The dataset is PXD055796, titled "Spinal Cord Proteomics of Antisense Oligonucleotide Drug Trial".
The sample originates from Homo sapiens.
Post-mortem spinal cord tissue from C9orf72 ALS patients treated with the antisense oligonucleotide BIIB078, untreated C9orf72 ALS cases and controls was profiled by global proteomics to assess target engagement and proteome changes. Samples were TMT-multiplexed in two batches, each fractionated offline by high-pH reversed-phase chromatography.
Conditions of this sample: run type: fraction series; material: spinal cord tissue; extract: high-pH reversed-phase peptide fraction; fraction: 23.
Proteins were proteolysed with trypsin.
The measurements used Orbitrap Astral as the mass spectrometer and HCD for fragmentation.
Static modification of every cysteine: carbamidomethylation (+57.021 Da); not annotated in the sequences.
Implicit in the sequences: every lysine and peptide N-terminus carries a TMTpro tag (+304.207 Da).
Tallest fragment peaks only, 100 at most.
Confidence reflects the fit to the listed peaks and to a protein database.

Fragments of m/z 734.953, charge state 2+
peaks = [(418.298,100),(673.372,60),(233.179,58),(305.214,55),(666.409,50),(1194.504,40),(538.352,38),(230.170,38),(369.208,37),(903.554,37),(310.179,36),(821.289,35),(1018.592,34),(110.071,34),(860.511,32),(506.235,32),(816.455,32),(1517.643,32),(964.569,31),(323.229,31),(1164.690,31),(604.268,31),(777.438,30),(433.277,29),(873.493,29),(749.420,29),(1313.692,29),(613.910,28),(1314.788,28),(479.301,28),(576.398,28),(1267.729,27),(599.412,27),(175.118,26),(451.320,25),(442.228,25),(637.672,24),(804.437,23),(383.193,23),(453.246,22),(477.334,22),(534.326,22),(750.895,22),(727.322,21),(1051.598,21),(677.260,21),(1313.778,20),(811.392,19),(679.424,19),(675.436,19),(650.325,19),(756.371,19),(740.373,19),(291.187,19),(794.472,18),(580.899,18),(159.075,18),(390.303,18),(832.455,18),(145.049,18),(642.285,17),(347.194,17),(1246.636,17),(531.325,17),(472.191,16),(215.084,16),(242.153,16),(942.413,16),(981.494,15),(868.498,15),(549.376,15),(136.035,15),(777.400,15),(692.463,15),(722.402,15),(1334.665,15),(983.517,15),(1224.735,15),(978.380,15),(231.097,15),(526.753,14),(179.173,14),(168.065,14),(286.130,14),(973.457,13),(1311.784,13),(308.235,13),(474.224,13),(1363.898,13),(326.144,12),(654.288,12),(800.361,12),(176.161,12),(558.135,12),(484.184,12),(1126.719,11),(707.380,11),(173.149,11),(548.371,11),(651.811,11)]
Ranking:
- ISVAQGASK (high, 99%)
Molecular formula: C52[13C]14H115N13[15N]4O19 | Theoretical neutral mass: 1467.8906 Da | Share of listed intensity explained: 22% | Backbone bonds with an ion: 7 of 8 | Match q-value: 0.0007
Peak identities: whole tag 305.214 | a1 390.303 | b1 418.298 | y1 451.320 | a2 477.334 | y2 538.352 | a3 576.398 | y4 666.409 | b4 675.436 | y5-NH3 777.438 | y5 794.472 | b6 860.511 | y7 964.569 | b8 1018.592 | y8 1051.598